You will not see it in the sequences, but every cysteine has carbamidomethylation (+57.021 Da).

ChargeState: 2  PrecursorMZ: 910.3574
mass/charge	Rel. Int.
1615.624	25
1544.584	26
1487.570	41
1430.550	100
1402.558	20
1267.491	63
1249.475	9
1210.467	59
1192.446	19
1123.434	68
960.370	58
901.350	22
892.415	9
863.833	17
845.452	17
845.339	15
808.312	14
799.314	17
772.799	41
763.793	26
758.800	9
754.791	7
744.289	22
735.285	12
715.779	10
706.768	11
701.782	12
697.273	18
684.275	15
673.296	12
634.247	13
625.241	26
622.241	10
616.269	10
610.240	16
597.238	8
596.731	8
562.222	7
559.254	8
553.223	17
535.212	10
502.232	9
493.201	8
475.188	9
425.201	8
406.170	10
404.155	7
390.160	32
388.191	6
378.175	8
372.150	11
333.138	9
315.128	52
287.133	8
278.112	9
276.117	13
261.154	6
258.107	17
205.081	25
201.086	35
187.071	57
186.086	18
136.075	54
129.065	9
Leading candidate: RGSSGGGGGGDDYSGYGGAEG (99%)
Mods: none; Formula: C71H102N24O33; Calculated monoisotopic mass: 1818.7041 Da; Precursor error: -2.1 ppm; Intensity explained: 89%; Bonds covered: 14 of 20
Ions assigned:
y(2)	205.081
y(3)	276.117
y(4)	333.138
y(5)	390.160
y(6)	553.223
y(7)	610.240
y(8)	697.273
b(4)	388.191
b(6)	502.232
b(7)	559.254
b(8)	616.269
b(9)	673.296
b(11)	845.339
b(12)	960.370
b(13)	1123.434
b(13)^2+	562.222
b(14)	1210.467
b(15)	1267.491
b(15)^2+	634.247
b(16)	1430.550
b(16)^2+	715.779
b(17)	1487.570
b(17)^2+	744.289
b(18)	1544.584
b(18)^2+	772.799
b(19)	1615.624
b(19)^2+	808.312
y(2)-H2O	187.071
y(3)-H2O	258.107
y(4)-H2O	315.128
y(5)-H2O	372.150
y(6)-H2O	535.212
b(14)-H2O	1192.446
b(14)-H2O^2+	596.731
b(15)-H2O	1249.475
b(15)-H2O^2+	625.241
b(16)-H2O^2+	706.768
b(17)-H2O^2+	735.285
b(18)-H2O^2+	763.793
b(19)-H2O^2+	799.314
b(20)-H2O^2+	863.833
a(16)	1402.558
precursor-H2O^2+	901.350
int GA	129.065
int GGA	186.086
int AE	201.086
int GYG	278.112
Y immonium	136.075
b(14)-H2O^2+ iso1	597.238

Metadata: The sample: organism: Synechococcus; treatment: cyanophage infection. Digestion enzyme: trypsin. MS instrument: Q Exactive | fragmentation: HCD.